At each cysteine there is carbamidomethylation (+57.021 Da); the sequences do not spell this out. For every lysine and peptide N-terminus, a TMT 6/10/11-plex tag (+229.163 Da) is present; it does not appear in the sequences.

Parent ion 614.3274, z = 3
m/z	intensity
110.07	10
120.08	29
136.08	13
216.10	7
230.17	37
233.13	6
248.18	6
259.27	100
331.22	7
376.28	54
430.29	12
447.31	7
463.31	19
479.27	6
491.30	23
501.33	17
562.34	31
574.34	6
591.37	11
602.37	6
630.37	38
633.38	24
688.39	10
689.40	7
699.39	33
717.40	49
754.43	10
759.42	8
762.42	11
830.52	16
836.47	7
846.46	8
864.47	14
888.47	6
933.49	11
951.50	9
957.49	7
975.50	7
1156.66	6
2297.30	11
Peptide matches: {"TVAESFSQEAADK": "99%"}
Modifications: only the fixed ones | Elemental formula: C74[13C]8H131N17[15N]2O28 | Theoretical neutral mass: 1839.9620 Da | Bonds covered: 12 of 12 | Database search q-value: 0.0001 | Organism: Bacillus subtilis
Peak labels: immonium F = 120.08, internal-SQ = 216.10, whole tag = 230.17, b(1) = 331.22, y(1) = 376.28, b(2) = 430.29, y(2) = 491.30, b(3) = 501.33, y(3) = 562.34, a(4) = 602.37, b(4) = 630.37, y(4) = 633.38, a(5) = 689.40, b(5)-H2O = 699.39, b(5) = 717.40, y(5) = 762.42, a(6) = 836.47, b(6)-H2O = 846.46, b(6) = 864.47, b(7)-H2O = 933.49, b(7) = 951.50

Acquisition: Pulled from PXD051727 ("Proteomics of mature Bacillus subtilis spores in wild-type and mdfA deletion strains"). The biological material was derived from Bacillus subtilis PY79. The sample: strain: PY79; material: mature spores; extract: high pH reversed-phase peptide fraction; fraction: 3. Proteolytic enzyme: trypsin. Which instrument? Orbitrap Fusion.